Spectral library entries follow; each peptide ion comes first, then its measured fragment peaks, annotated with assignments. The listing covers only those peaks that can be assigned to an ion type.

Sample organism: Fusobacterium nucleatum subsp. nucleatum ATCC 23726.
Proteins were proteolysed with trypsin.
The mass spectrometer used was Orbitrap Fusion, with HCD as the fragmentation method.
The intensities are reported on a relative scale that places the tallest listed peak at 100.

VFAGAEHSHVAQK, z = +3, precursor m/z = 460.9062
- 120.081,100 = imm F
- 129.066,8 = internal AG
- 129.103,30 = y1-H2O
- 130.087,18 = y1-NH3
- 147.113,24 = y1
- 191.118,11 = internal FA-CO
- 200.103,10 = internal AQ
- 219.113,6 = internal FA
- 219.150,60 = a2
- 225.099,8 = internal HS
- 247.145,15 = b2
- 257.162,12 = y2-H2O
- 258.145,19 = y2-NH3
- 275.172,6 = y2
- 276.135,7 = internal FAG
- 324.167,7 = internal SHV
- 346.209,18 = y3
- 403.718,7 = y7++
- 445.277,8 = y4
- 523.263,5 = y10-H2O++
- 532.267,11 = y10++
- 565.312,5 = y5-NH3
- 567.786,12 = y11++
- 582.337,9 = y5
- 669.368,14 = y6
- 806.425,11 = y7
How sure: 99%

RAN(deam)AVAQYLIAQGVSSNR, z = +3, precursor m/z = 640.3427
- 175.119,28 = y1
- 199.181,15 = internal LI-CO
- 200.103,17 = internal AQ
- 227.176,8 = internal LI
- 292.662,10 = b6++
- 343.173,37 = b3
- 356.691,12 = b7++
- 376.195,13 = y3
- 438.223,17 = b8++
- 446.201,7 = y4-NH3
- 463.227,36 = y4
- 494.765,8 = b9++
- 513.279,26 = b5
- 562.295,19 = y5
- 584.316,20 = b6
- 619.317,76 = y6
- 712.375,100 = b7
- 730.350,15 = y7-NH3
- 747.376,52 = y7
- 801.390,10 = y8-NH3
- 818.415,96 = y8
- 847.444,28 = a8
- 875.438,93 = b8
- 931.501,62 = y9
- 960.527,27 = a9
- 988.522,67 = b9
- 1044.578,11 = y10
- 1073.611,8 = a10
- 1101.606,10 = b10
How sure: 98%